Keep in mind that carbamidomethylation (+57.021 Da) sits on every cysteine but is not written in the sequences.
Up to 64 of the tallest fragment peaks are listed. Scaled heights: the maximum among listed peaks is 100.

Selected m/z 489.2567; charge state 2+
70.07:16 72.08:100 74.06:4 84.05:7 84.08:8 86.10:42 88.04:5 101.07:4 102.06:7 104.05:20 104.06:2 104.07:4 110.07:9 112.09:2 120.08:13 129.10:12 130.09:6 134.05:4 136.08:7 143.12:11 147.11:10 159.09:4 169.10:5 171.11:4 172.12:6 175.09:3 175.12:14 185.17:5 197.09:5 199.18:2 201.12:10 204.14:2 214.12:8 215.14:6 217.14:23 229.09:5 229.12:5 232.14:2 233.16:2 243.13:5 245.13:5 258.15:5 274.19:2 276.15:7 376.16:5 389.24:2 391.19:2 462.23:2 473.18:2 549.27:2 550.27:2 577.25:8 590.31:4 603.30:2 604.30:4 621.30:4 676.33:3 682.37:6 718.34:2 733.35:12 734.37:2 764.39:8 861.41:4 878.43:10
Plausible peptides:
  VNNNFIEK: secure
Mods: none | Bond coverage: 5 of 7 | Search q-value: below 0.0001 | Protein's organism: Myxococcus xanthus | Neutral mass: 976.499 Da | Residues the ladder does not order: N3-F5
Annotation: V immonium = 72.08 | L/I immonium = 86.10 | F immonium = 120.08 | y1-18 = 129.10 | y1 = 147.11 | y7 = 878.43 | K-17 immonium = 84.08 | y6 = 764.39 | b2 = 214.12 | y2 = 276.15 | E immonium = 102.06 | E-18 immonium = 84.05 | y1-17 = 130.09 | internal IE-28 = 215.14 | internal NNF = 376.16 | internal IE = 243.13 | y2-18 = 258.15 | internal NN = 229.09 | b2-17 = 197.09 | y7-17 = 861.41 | y3 = 389.24

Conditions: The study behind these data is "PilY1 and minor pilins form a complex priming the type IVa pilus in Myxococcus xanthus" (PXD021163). In terms of species, the sample is from Myxococcus xanthus DK 1622. Cleavage enzyme: trypsin. MS instrument: Q Exactive.